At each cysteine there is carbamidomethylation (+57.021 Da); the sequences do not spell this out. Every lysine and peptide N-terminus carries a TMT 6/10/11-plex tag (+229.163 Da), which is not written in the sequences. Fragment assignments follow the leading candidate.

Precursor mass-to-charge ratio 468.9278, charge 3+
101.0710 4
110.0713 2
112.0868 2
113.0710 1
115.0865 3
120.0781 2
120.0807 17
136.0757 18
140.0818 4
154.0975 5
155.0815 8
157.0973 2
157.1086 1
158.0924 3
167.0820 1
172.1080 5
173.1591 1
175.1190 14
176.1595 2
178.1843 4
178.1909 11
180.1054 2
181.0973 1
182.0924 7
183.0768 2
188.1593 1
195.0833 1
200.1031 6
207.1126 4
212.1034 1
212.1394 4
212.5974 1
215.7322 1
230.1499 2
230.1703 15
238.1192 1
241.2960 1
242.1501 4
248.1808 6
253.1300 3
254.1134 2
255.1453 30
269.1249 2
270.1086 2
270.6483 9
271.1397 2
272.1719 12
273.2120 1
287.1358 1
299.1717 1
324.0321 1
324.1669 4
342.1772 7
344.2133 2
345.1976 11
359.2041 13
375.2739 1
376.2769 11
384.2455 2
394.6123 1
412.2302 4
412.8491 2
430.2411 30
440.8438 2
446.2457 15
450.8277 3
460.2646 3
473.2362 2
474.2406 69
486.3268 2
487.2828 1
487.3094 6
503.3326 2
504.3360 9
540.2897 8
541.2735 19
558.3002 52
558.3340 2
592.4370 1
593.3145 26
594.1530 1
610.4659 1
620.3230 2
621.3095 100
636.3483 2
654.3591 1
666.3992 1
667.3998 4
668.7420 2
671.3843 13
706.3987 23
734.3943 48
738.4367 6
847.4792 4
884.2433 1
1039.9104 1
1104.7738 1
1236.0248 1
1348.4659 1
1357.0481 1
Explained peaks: y(1) = 175.1190; y(2) = 272.1719; y(3) = 359.2041; y(3)^2+ = 180.1054; y(4) = 430.2411; y(5) = 558.3002; y(6) = 671.3843; b(1) = 345.1976; b(2) = 474.2406; b(3) = 621.3095; b(4) = 734.3943; b(5) = 847.4792; y(1)-18 = 157.1086; y(1)-17 = 158.0924; y(2)-17 = 255.1453; y(3)-17 = 342.1772; y(4)-18 = 412.2302; y(4)-17^2+ = 207.1126; y(5)-18 = 540.2897; y(5)-17 = 541.2735; y(5)-18^2+ = 270.6483; y(5)-17^2+ = 271.1397; y(6)-17 = 654.3591; a(2) = 446.2457; a(3) = 593.3145; a(4) = 706.3987; int. QA-28 = 172.1080; int. QA = 200.1031; int. IQ = 242.1501; int. QAS-18 = 269.1249; int. QAS = 287.1358; imm. Q = 101.0710; imm. R-17 = 112.0868; imm. F = 120.0807; cleaved tag = 230.1703
Interpretation: DEFLIQASPR
Reliability: high
Molecular formula: C60[13C]4H102N15[15N]O19
Calculated mass: 1403.7612 Da
Mass error: +0.3 ppm
Matched intensity: 75%
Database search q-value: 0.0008
Protein: Ras-related protein Rab-7a (RAB7A, P51149)
Measured neutral mass: 1403.762 Da
Order taken from the database: none

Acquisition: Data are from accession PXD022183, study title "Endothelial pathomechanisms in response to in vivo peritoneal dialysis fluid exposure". The analysed material came from Homo sapiens. Proteolysis was carried out with trypsin. Measured on Q Exactive (HCD).